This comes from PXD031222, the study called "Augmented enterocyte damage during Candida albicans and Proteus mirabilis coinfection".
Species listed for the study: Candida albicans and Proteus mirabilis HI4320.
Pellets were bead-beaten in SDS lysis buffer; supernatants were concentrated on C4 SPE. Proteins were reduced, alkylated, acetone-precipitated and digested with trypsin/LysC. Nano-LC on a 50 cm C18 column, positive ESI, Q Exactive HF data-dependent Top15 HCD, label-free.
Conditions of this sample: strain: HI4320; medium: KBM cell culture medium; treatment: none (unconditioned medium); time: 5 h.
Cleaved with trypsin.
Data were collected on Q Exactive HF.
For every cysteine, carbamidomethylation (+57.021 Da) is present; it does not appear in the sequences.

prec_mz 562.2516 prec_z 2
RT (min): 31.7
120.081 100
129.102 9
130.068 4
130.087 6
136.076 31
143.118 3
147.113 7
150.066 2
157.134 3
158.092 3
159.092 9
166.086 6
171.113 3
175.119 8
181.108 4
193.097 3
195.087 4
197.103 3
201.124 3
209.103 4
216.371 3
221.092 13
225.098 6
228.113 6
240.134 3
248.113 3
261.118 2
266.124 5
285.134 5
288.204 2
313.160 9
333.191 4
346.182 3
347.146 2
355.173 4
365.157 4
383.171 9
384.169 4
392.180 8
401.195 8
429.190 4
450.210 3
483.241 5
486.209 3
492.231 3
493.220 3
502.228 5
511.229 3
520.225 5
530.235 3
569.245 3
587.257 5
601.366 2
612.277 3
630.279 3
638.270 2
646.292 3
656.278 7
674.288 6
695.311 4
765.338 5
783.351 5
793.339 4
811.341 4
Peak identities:
* 166.086 = y1 +F
* 313.160 = y2 +F
* 450.210 = y3 +H
* 695.311 = y6 +GTS
* 221.092 = b2 +YG
* 429.190 = b4 +AH
* 486.209 = b5 +G
* 587.257 = b6 +T
* 674.288 = b7 +S
* 811.341 = b8 +H
* 569.245 = b6-H2O
* 656.278 = b7-H2O
* 793.339 = b8-H2O
* 193.097 = a2
* 401.195 = a4
* 646.292 = a7
* 783.351 = a8
* 181.108 = internal AH-CO
* 195.087 = internal HG
* 197.103 = internal SH-CO
* 209.103 = internal AH
* 225.098 = internal SH
* 266.124 = internal GAH
* 285.134 = internal HF
* 120.081 = F immonium
* 136.076 = Y immonium
Suggested sequence: YGAHGTSHFF (99%)
Modifications: none
Elemental formula: C53H66N14O14
Calculated monoisotopic mass: 1122.4883 Da
Error: +0.3 ppm
Intensity explained: 61%
Cleavages seen: 7 of 9
Protein's organism: Proteus mirabilis